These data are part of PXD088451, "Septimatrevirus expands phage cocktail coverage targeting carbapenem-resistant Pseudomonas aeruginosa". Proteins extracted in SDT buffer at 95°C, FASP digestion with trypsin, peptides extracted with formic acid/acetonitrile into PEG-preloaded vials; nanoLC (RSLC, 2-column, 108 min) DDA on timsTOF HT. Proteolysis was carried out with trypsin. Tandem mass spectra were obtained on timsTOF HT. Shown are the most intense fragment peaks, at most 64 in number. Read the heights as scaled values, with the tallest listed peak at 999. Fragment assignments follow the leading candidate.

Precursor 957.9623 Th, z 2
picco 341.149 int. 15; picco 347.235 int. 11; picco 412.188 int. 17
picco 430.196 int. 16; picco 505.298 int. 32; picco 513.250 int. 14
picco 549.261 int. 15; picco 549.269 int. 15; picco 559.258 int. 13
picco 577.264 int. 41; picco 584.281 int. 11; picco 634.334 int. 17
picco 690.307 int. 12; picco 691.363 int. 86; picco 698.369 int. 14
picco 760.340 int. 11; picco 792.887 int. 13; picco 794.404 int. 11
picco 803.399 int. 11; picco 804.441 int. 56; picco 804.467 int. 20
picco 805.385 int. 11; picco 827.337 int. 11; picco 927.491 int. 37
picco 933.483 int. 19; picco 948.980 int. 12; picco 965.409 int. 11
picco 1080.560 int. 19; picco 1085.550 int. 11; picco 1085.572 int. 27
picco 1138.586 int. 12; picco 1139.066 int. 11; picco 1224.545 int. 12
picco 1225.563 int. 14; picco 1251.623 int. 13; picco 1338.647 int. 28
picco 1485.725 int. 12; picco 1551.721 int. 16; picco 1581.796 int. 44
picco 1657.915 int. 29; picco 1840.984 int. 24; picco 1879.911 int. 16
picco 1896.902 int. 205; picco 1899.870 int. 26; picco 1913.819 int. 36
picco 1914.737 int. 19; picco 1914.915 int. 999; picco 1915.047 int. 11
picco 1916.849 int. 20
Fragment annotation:
347.235	y3 +LSK
505.298	y5 +GT
634.334	y6 +E
691.363	y7 +G
804.441	y8 +L
933.483	y9 +E
1080.560	y10 +F
1251.623	y12 +NG
1338.647	y13 +S
1485.725	y14 +F
430.196	b5
577.264	b6 +F
1224.545	b12
412.188	b5-H2O
559.258	b6-H2O
760.340	b8-H2O
965.409	b10-NH3
549.269	a6
1914.915	precursor
ID: AGEATFSNGFELGEGTLSK
Confidence: 0.99
Modifications: none; Theoretical neutral mass: 1913.9007 Da; Cleavages seen: 10 of 18; Observed mass: 1913.910 Da; Residues whose order the peaks leave open: A1-T5, N8-G9, G15-T16, L17-K19